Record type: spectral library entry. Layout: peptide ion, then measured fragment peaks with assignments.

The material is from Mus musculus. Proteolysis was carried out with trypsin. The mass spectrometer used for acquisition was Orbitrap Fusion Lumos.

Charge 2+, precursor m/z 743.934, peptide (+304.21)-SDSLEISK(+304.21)
110.071	32	?
120.081	6	?
136.075	31	?
155.081	6	?
173.128	5	?
175.118	25	?
175.156	6	?
181.587	6	?
199.107	7	?
230.170	82	?
232.176	15	?
237.123	5	?
248.193	6	?
272.171	5	?
276.167	5	?
305.214	63	intact tag
312.262	4	?
314.188	4	?
323.224	25	?
330.166	4	internal SLE
362.235	4	?
364.252	7	a1
383.233	5	?
388.287	9	?
392.246	14	b1
451.319	71	y1
460.288	5	?
468.277	5	?
507.272	54	b2
535.266	4	?
538.351	50	y2
543.319	5	?
561.336	6	?
564.404	6	?
566.311	6	a3
594.304	36	b3
636.315	9	?
651.435	27	y3
679.393	25	a4
689.379	7	b4-H2O
707.388	30	b4
750.404	6	?
780.475	12	y4
787.404	16	?
808.436	16	a5
836.430	100	b5
893.560	6	y5
902.434	11	?
921.522	6	a6
949.513	33	b6
980.592	13	y6
1018.534	7	b7-H2O
1036.547	8	b7
1054.469	8	?
1083.401	5	?
1167.539	6	?
1182.648	5	?
1257.697	6	?
1309.703	6	?
1311.722	7	?
1313.730	6	?
1326.720	21	?
1328.740	9	?
1330.736	75	?
Estimated confidence: high, 99%